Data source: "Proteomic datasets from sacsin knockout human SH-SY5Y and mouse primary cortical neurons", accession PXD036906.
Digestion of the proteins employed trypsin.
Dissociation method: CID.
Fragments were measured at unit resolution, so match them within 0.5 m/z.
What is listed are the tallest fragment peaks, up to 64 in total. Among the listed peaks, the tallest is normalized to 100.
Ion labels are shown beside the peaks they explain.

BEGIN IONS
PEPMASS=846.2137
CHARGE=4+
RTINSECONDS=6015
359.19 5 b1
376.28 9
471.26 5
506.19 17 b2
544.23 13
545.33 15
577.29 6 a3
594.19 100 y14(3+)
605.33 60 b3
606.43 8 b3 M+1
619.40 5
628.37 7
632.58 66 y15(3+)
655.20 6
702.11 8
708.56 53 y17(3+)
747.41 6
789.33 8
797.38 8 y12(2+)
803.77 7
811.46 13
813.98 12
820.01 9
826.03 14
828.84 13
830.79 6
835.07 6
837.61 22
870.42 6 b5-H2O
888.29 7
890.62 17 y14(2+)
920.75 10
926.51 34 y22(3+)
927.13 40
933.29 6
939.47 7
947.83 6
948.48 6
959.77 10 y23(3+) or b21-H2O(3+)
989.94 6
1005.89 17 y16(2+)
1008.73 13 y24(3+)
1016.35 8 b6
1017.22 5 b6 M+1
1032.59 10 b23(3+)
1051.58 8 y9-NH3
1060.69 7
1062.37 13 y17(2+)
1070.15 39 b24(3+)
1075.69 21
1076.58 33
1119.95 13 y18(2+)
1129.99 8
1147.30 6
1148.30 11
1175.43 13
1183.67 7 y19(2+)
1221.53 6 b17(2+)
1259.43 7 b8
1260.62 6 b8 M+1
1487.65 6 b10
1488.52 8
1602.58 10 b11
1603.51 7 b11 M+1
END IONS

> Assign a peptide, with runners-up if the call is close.
[TMT6plex]-EFVPWQQDLDDSVK[TMT6plex]PAQQARPTVIR
Chance of being right: 99%

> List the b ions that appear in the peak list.
b1, b2, b3, b6, b8, b10, b11, b17, b23 and b24.